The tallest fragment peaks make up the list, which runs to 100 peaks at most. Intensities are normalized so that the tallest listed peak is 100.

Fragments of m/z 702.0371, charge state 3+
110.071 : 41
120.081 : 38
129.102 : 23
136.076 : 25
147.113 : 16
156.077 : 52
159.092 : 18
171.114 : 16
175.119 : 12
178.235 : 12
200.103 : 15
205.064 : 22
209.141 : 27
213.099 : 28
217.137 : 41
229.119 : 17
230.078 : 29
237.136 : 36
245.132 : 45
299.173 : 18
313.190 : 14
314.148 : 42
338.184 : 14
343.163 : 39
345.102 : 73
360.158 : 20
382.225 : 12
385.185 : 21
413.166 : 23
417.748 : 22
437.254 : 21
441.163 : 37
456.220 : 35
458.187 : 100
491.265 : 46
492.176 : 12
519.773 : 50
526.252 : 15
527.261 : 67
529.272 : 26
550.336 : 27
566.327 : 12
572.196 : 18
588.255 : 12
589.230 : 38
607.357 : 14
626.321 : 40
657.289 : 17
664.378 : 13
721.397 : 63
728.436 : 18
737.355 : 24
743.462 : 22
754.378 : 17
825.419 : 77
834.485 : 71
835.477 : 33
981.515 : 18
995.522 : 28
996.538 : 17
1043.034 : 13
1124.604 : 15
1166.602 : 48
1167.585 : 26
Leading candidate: HVTVIGGGLM(+15.99)GAGIAQVAAATGH - 99%
PTMs: oxidation on M10 | Chemical formula: C90H150N28O28S | Calculated mass: 2103.0895 Da | Precursor mass error: -0.0 ppm | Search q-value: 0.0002 | Protein: Hydroxyacyl-coenzyme A dehydrogenase, mitochondrial (HADH, Q16836) | Position in protein: 29-51 | Neutral mass: 2103.089 Da
Labelled peaks: y9 (825.42) | b9 (834.49) | y6 (527.26) | b8 (721.40) | y1 (156.08) | b11++ (519.77) | b13 (1166.60) | b10++ (491.27) | y3 (314.15) | imm. H (110.07) | y7 (626.32) | b2 (237.14) | y5 (456.22) | y2 (213.10) | y11 (995.52) | b5 (550.34) | a2 (209.14) | y8-NH3 (737.36) | b9++ (417.75) | internal M(+15.99)G (205.06) | b4 (437.25) | y4 (385.19) | internal AQV (299.17) | b10 (981.52) | y8 (754.38) | internal IG (171.11) | internal AQ (200.10) | b3 (338.18) | internal IAQ (313.19) | b6 (607.36) | b7 (664.38)

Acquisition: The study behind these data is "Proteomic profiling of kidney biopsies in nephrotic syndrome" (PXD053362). Organism of origin: Homo sapiens. Experimental condition: material: laser-microdissected kidney biopsy tissue (FFPE); clinical group: idiopathic nephrotic syndrome. The digestion used trypsin. MS2 spectra: HCD, acquired on Orbitrap Exploris 480.